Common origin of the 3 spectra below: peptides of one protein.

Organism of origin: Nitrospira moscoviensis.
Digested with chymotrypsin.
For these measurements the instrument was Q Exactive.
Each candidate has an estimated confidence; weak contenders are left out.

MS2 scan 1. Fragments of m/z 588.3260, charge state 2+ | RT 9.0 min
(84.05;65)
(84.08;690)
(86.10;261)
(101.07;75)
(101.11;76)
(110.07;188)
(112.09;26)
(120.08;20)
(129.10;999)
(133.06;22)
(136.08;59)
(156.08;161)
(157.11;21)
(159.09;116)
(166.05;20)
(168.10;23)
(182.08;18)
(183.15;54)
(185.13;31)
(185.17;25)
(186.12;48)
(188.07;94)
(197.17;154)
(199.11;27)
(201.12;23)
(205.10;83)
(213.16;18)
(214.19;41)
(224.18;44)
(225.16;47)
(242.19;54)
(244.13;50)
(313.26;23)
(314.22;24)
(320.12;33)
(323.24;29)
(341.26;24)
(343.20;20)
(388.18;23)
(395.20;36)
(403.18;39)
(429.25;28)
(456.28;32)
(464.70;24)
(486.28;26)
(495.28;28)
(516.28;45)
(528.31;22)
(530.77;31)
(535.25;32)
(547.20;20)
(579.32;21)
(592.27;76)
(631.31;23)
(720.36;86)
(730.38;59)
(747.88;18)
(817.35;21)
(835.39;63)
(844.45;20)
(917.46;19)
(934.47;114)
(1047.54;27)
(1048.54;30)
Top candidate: KIVDKGKSDW, confident
Peak assignments: K-NH3 immonium 84.08, L/I immonium 86.10, a1 101.11, W immonium 159.09, y1 205.10, a2 214.19, b2-H2O 224.18, b2-NH3 225.16, b2 242.19, a3 313.26, int KGK 314.22, y2 320.12, b3-H2O 323.24, b3 341.26, int VDK 343.20, int GKSD 388.18, int DKGK 429.25, b4 456.28, b9^2 486.28, y4 535.25, prec-H2O^2 579.32, y5 592.27, y6 720.36, y7 835.39, y8 934.47, y9 1047.54, y9 M+1 1048.54

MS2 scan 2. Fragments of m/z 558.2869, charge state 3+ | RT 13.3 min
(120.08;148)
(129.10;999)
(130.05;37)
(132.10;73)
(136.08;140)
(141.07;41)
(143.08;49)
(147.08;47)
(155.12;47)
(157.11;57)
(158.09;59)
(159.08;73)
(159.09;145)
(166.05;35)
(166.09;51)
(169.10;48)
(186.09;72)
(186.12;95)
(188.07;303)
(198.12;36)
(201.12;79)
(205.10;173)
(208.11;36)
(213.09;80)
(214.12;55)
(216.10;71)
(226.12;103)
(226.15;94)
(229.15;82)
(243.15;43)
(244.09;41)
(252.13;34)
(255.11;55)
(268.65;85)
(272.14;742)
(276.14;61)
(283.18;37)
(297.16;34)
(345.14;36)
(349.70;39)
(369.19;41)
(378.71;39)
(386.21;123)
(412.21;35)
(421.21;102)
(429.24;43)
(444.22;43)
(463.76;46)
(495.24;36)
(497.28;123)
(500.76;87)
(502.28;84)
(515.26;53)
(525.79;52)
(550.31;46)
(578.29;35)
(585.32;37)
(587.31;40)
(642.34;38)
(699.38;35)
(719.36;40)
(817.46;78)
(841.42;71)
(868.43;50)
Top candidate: RDPKTGADLSNKNAW, confident
Peak assignments: W immonium 159.09, y1 205.10, int GAD 244.09, b2-NH3 255.11, b2 272.14, y2 276.14, int TGAD 345.14, b3 369.19, b8-H2O^2 412.21, b8^2 421.21, int SNKN 444.22, b4 497.28, b11^2 578.29, b12^2 642.34, b8 841.42

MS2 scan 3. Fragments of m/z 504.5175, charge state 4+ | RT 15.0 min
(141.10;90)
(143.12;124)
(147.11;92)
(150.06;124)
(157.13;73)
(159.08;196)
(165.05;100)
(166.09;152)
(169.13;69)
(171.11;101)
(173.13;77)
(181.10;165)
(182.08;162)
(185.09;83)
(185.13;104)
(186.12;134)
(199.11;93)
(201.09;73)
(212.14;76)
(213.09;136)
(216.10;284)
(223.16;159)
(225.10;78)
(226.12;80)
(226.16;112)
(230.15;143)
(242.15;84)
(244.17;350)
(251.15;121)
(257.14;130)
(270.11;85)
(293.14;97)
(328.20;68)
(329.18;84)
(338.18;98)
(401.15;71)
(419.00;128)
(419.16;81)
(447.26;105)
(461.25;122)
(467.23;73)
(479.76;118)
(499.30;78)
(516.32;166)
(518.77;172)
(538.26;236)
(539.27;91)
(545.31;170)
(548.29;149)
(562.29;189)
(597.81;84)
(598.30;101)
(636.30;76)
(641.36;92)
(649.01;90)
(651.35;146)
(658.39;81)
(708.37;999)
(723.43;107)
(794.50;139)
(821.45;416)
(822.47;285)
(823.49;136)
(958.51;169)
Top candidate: ASDANRKNSIHIGIAERY, confident
Peak assignments: b2 159.08, y1 182.08, int GIA 242.15, y2 338.18, y3 467.23, y8^2 479.76, y4 538.26, b11^2 597.81, b11^2 M+1 598.30, y5 651.35, y6 708.37, y7 821.45, y8 958.51

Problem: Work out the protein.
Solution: Plastocyanin-like domain-containing protein (NITMOv2_3660, A0A0K2GHG0).